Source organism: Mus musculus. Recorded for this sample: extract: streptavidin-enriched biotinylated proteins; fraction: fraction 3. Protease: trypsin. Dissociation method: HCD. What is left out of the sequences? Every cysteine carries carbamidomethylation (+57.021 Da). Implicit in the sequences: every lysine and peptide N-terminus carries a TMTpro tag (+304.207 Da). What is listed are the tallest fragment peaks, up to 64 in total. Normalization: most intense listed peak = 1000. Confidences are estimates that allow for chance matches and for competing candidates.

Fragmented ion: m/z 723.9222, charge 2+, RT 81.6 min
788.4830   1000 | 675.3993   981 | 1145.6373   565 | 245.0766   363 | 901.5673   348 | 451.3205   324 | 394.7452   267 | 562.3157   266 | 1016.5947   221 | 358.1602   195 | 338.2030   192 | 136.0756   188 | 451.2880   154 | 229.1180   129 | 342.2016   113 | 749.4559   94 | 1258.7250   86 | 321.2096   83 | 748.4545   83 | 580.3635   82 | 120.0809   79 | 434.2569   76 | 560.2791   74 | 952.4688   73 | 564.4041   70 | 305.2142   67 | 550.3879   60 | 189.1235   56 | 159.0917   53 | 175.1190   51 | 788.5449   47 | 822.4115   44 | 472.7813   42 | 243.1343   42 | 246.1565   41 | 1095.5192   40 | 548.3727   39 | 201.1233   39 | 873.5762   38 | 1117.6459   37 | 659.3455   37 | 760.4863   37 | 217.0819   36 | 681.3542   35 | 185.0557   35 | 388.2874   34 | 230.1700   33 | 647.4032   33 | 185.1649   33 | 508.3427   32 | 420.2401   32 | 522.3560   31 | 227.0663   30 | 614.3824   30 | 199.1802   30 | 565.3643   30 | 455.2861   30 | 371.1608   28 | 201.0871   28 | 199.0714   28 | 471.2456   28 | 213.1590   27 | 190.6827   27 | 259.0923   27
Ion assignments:
189.1235 → y2 +VA
434.2569 → b1 +E
562.3157 → b2 +Q
675.3993 → b3 +L
788.4830 → b4 +L
901.5673 → b5 +L
1016.5947 → b6 +D
1145.6373 → b7 +E
1258.7250 → b8 +L
647.4032 → a3
760.4863 → a4
873.5762 → a5
1117.6459 → a7
185.1649 → LV-CO internal
201.1233 → LD-CO internal
213.1590 → LV internal
217.0819 → DE-CO internal
227.0663 → DE-H2O internal
229.1180 → LD internal
243.1343 → EL internal
245.0766 → DE internal
342.2016 → LLD internal
358.1602 → LDE internal
455.2861 → LLLD internal
471.2456 → LLDE internal
305.2142 → whole tag
Possible identities:
* EQLLLDELVA (prob. 99%)
Mods: only the fixed ones; Calculated monoisotopic mass: 1445.8302 Da; Mass error: -0.2 ppm; Share of listed intensity explained: 65%; Bonds covered: 8 of 9; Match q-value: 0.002; Source protein: EH domain-binding protein 1 (Ehbp1, Q69ZW3); Residues: 1175-1184; Species: Mus musculus; Measured neutral mass: 1445.830 Da; Cleavage: one end was not made by the enzyme